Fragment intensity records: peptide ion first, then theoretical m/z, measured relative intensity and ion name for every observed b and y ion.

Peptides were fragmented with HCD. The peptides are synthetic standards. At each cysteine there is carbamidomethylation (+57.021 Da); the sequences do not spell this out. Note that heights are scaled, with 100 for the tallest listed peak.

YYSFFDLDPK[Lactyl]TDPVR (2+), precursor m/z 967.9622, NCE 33
175.119=5 y1; 327.134=15 b2; 371.240=42 y3; 414.166=9 b3; 442.745=1 y7++; 486.267=4 y4
587.315=5 y5; 787.431=2 y6; 884.484=100 y7; 999.511=16 y8; 1112.595=13 y9; 1227.622=22 y10
1374.690=18 y11; 1521.758=5 y12; 1608.790=9 y13

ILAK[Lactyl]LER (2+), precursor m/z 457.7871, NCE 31
175.119=19 y1; 227.175=23 b2; 298.213=2 b3; 304.162=6 y2; 309.184=2 y4++; 344.703=5 y5++
401.245=9 y6++; 417.246=12 y3; 498.329=1 b4; 617.362=17 y4; 688.399=100 y5; 801.483=30 y6

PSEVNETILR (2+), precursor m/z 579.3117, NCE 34
175.119=100 y1; 185.092=25 b2; 288.203=21 y2; 314.135=16 b3; 502.335=13 y4; 631.377=10 y5
745.420=64 y6; 844.489=63 y7; 973.531=26 y8; 1060.563=60 y9

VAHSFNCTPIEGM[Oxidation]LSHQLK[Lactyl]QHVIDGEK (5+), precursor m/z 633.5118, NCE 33
147.113=33 y1; 171.113=10 b2; 276.155=4 y2; 308.172=25 b3; 328.661=17 b6++; 333.177=72 y3
395.204=17 b4; 399.211=9 y7++; 448.204=32 y4; 501.935=4 y12+++; 530.946=5 y13+++; 542.272=14 b5
561.288=39 y5; 563.299=31 y9++; 568.641=2 y14+++; 619.841=10 y10++; 636.660=13 y16+++; 656.315=55 b6
660.356=37 y6; 679.674=37 y17+++; 683.870=7 y11++; 717.369=27 y18+++; 749.719=100 y19+++; 752.399=33 y12++
783.402=5 y20+++; 795.915=30 y13++; 797.415=37 y7; 852.457=12 y14++; 868.421=5 b22+++; 925.474=20 y8
925.975=9 y15++; 954.486=36 y16++; 1019.007=73 y17++; 1075.549=18 y18++; 1125.590=19 y9; 1238.674=12 y10
1366.733=10 y11; 1503.791=4 y12; 1590.823=3 y13

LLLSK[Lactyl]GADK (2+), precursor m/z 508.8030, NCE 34
147.113=10 y1; 227.175=34 b2; 262.140=4 y2; 333.177=4 y3; 339.177=1 y6++; 390.198=24 y4
395.719=3 y7++; 590.314=21 y5; 677.346=53 y6; 790.430=100 y7; 903.515=22 y8

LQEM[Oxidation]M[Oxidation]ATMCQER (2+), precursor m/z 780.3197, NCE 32
175.119=73 y1; 242.150=100 b2; 304.162=15 y2; 371.193=46 b3; 432.220=13 y3; 837.348=4 b7

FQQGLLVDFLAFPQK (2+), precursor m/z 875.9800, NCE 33
147.113=12 y1; 275.171=7 y2; 276.134=40 b2; 372.224=100 y3; 404.193=7 b3; 461.214=7 b4
519.293=31 y4; 574.298=4 b5; 590.330=14 y5; 687.382=3 b6; 703.414=6 y6; 850.482=11 y7
965.509=20 y8; 1064.578=21 y9; 1177.662=19 y10; 1290.746=4 y11; 1347.767=12 y12; 1475.826=7 y13

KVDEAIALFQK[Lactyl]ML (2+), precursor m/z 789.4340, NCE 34
132.102=7 y1; 263.142=63 y2; 343.198=27 b3; 364.203=7 b7++; 463.258=44 y3; 472.240=21 b4
543.277=23 b5; 656.361=80 b6; 658.366=48 b11++; 727.398=87 b7; 840.483=100 b8; 987.551=77 b9
1115.609=91 b10; 1315.726=19 b11